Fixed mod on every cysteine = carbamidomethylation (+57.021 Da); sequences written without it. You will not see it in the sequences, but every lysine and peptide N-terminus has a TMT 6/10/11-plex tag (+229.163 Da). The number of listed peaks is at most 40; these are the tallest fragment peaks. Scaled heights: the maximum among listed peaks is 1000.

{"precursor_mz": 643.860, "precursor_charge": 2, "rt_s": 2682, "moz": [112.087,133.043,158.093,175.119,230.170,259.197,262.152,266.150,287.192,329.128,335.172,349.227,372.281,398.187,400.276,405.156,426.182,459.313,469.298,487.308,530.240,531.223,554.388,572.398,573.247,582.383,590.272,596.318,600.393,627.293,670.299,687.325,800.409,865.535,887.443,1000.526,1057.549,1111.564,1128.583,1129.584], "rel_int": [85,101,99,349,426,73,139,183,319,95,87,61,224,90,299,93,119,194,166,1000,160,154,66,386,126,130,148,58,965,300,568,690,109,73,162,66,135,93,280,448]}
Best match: GLSLPPACSR
Estimated confidence: near certain, 99%
Modified residues: only the fixed ones
Calculated mass: 1285.7015 Da
Share of listed intensity explained: 79%
Cleavages seen: 8 of 9
Organism: Mus musculus
Interpreted peaks:
175.119 y1
262.152 y2
590.272 y5
687.325 y6
800.409 y7
887.443 y8
1000.526 y9
287.192 b1
400.276 b2
487.308 b3
600.393 b4
865.535 b7
158.093 y1-NH3
405.156 y3-NH3
573.247 y5-NH3
670.299 y6-NH3
469.298 b3-H2O
582.383 b4-H2O
259.197 a1
372.281 a2
459.313 a3
572.398 a4
266.150 internal-PPA
329.128 internal-PAC
426.182 internal-PPAC
112.087 immonium R-NH3
133.043 immonium C(cam)
230.170 whole tag

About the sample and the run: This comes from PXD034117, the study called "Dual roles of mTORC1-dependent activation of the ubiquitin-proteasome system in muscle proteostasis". Source species: Mus musculus. The sample: material: skeletal muscle. The protease here was trypsin. Data were collected on Q Exactive HF.